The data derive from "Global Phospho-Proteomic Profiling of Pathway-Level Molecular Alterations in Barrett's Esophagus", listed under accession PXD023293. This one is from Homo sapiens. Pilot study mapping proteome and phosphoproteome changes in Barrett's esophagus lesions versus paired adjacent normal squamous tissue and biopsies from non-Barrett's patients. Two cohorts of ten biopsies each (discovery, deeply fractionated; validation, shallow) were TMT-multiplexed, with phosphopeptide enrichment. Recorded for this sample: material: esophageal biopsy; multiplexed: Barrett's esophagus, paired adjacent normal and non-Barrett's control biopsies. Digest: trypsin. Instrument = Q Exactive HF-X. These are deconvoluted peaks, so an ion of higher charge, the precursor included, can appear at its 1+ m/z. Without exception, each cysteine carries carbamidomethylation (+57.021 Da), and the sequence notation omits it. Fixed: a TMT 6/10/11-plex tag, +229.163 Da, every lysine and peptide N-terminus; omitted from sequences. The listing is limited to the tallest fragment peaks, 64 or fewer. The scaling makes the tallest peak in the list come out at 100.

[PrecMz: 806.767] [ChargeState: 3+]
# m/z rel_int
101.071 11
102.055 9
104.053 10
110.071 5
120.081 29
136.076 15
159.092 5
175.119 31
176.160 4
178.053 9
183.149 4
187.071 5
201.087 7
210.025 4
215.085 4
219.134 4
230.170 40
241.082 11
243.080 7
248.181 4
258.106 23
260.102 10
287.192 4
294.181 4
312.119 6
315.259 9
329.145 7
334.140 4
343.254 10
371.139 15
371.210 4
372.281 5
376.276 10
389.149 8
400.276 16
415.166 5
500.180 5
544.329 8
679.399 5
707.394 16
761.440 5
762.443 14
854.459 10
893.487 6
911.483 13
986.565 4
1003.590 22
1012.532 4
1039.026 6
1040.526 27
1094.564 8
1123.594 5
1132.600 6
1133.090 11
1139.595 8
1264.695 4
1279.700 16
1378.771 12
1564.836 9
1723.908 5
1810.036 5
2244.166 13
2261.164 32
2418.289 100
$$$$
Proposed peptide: LGSGYFGEVFEGLWKDR (confidence 99%)
Calculated monoisotopic mass: 2417.2785 Da
Intensity explained: 60%
Cleavages seen: 10 of 16
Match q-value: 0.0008
Organism: Homo sapiens
Neutral mass: 2417.279 Da
Order taken from the database: S3-G4, F10-E11, G12-D16
Marked peaks: 102.055: E immonium | 120.081: F immonium | 136.076: Y immonium | 159.092: W immonium | 175.119: y1 | 230.170: tag ion | 315.259: a1 | 334.140: int FGE | 343.254: b1 | 372.281: a2 | 400.276: b2 | 544.329: b4 | 679.399: a5 | 707.394: b5 | 854.459: b6 | 911.483: b7 | 986.565: y6-17 | 1003.590: y6 | 1012.532: a8 | 1040.526: b8 | 1139.595: b9 | 1279.700: y8 | 1378.771: y9 | 1564.836: y11 | 2244.166: b16 | 2418.289: parent